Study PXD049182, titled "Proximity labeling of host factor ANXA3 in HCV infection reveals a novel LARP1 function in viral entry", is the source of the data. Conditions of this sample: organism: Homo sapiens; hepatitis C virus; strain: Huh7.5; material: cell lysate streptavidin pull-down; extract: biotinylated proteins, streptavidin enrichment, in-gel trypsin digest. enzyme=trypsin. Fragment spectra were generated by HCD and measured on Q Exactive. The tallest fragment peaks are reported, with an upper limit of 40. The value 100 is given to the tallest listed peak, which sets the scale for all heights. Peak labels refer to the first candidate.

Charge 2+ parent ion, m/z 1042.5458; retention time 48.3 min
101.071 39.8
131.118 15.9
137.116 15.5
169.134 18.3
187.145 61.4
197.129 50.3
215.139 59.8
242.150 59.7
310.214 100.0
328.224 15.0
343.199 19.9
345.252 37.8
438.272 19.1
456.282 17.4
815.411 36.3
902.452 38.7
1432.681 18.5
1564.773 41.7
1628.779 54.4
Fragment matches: 815.411 = y7 | 902.452 = y8 +S | 1432.681 = y13 | 215.139 = b2 +LT | 328.224 = b3 +L | 456.282 = b4 +Q | 137.116 = y1-H2O | 197.129 = b2-H2O | 310.214 = b3-H2O | 438.272 = b4-H2O | 187.145 = a2 | 242.150 = int. LQ | 343.199 = int. TLQ | 101.071 = imm. Q
Likeliest peptide: LTLQPVDNSTISLQM[Oxidation]GTNK[Label:13C(6)15N(2)]
Confidence: 90%
Monoisotopic mass: 2083.0711 Da
Protein match: Calponin-3 (CNN3, Q15417)
Location: 233-251